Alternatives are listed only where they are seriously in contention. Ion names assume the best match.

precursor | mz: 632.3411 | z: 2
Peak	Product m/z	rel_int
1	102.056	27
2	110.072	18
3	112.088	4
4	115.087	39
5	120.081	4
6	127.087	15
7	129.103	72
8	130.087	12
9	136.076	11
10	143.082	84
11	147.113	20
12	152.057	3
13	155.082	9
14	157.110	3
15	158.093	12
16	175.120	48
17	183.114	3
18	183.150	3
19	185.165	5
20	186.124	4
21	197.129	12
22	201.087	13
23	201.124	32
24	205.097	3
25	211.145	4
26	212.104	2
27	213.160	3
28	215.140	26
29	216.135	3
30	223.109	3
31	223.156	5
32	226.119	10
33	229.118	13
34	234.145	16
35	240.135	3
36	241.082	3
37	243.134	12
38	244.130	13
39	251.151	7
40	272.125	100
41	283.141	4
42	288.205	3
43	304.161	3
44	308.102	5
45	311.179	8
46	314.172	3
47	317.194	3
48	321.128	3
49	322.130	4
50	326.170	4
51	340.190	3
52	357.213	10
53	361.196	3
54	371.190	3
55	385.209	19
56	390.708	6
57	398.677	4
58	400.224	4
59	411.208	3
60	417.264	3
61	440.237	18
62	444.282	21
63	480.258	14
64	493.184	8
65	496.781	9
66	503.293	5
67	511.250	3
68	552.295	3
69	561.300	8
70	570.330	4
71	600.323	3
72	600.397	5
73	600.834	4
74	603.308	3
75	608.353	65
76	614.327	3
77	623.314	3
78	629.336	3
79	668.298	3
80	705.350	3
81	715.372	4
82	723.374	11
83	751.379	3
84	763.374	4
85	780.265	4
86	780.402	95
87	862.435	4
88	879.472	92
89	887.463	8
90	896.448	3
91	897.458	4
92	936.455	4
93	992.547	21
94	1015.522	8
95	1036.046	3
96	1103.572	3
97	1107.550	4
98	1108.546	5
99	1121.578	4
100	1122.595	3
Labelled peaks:
- y1 +R, 175.120
- y3 +AA, 317.194
- y4 +Y, 480.258
- y5 +K, 608.353
- y6 +D, 723.374
- y7 +G, 780.402
- y7++, 390.708
- y8 +V, 879.472
- y8++, 440.237
- y9 +I, 992.547
- y9++, 496.781
- y10++ +E, 561.300
- b2 +AA, 143.082
- b3 +E, 272.125
- b4 +I, 385.209
- y1-H2O, 157.110
- y1-NH3, 158.093
- y7-NH3, 763.374
- y10-H2O++, 552.295
- a2, 115.087
- a3, 244.130
- a4, 357.213
- int. IV-CO, 185.165
- int. AE, 201.087
- int. IV, 213.160
- int. EI-CO, 215.140
- int. EI, 243.134
- int. AEI, 314.172
- imm(E), 102.056
- imm(R-NH3), 112.088
- imm(Y), 136.076
Candidate: AAEIVGDKYAAR (99%)
Theoretical neutral mass: 1262.6619 Da
Matched intensity: 62%
Bond coverage: 9 of 11
Protein match: Phosphoribosylaminoimidazole-succinocarboxamide synthase (ad-3A, Q1K910)
Location: 175-186
Protein's organism: Neurospora crassa
Observed mass: 1262.668 Da

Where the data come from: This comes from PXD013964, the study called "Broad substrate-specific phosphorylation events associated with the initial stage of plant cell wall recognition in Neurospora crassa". The sample was taken from Neurospora crassa. The study asks how Neurospora crassa changes protein phosphorylation in the first minutes after sensing plant cell wall-related sugars. Sucrose-grown wild-type mycelium was starved briefly, then shifted for 2 min to D-galacturonic acid plus L-rhamnose, D-glucose, D-xylose, cellobiose or glucomannodextrins, or kept for 1 h without carbon, with 4 biological replicates. Global proteome and IMAC-enriched phosphoproteome were measured label-free. Peptides were produced with trypsin as the protease. The experiment used Q Exactive as its mass spectrometer.